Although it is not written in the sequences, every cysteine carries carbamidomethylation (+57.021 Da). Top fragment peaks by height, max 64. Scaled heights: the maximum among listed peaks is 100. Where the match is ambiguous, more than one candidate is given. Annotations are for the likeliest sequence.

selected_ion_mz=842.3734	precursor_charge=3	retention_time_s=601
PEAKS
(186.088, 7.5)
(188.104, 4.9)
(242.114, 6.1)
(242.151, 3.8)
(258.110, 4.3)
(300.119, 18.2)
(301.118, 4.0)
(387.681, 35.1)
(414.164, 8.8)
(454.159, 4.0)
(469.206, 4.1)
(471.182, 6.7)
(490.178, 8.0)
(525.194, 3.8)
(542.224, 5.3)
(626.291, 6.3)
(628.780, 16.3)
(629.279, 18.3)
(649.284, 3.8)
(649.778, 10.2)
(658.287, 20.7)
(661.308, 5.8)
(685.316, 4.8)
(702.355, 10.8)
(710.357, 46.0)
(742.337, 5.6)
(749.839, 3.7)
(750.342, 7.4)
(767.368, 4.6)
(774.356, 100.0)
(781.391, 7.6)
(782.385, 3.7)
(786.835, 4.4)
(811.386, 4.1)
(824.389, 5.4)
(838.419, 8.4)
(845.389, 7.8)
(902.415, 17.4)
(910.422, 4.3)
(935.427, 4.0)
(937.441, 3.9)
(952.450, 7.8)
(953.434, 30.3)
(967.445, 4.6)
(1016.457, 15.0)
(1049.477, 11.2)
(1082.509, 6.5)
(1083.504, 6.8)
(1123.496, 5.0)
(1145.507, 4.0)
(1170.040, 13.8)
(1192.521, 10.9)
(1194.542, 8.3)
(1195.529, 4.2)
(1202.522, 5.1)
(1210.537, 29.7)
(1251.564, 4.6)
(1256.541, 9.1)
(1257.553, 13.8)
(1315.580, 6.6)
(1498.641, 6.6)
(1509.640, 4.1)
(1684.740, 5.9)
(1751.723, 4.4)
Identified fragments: 661.308 y6, 774.356 y7, 387.681 y7^2+, 845.389 y8, 902.415 y9, 1016.457 y10, 1145.507 y11, 1202.522 y12, 1315.580 y13, 658.287 y13^2+, 786.835 y16^2+, 301.118 b4, 414.164 b5, 542.224 b7, 767.368 b9, 824.389 b10, 953.434 b11, 1123.496 b13, 1210.537 b14, 1509.640 b17, 1751.723 b20, 710.357 y7-CH4SO, 781.391 y8-CH4SO, 838.419 y9-CH4SO, 1251.564 y13-CH4SO, 626.291 y13-CH4SO^2+, 649.284 y13-H2O^2+, 649.778 y13-NH3^2+, 750.342 b9-NH3, 935.427 b11-H2O, 1192.521 b14-H2O, 186.088 internal-GQ, 242.114 internal-AGP(ox), 258.110 internal-P(ox)GS, 300.119 internal-GEP(ox), 471.182 internal-P(ox)GENG
Plausible peptides: {"GDAGP(ox)AGPKGEP(ox)GSP(ox)GENGAP(ox)GQM(ox)GPR": "45%", "GDAGP(ox)AGPKGEP(ox)GSP(ox)GENGAP(ox)GQMGP(ox)R": "20%"}
The peaks do not settle the modification site.
Observed mass: 2524.098 Da

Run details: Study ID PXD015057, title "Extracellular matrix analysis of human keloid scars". The sample material stems from Homo sapiens. Conditions of this sample: material: dermis (de-epithelialized skin); extract: 4 M guanidine hydrochloride (integral ECM fraction). The proteins underwent trypsin digestion. Spectra were acquired on Q Exactive.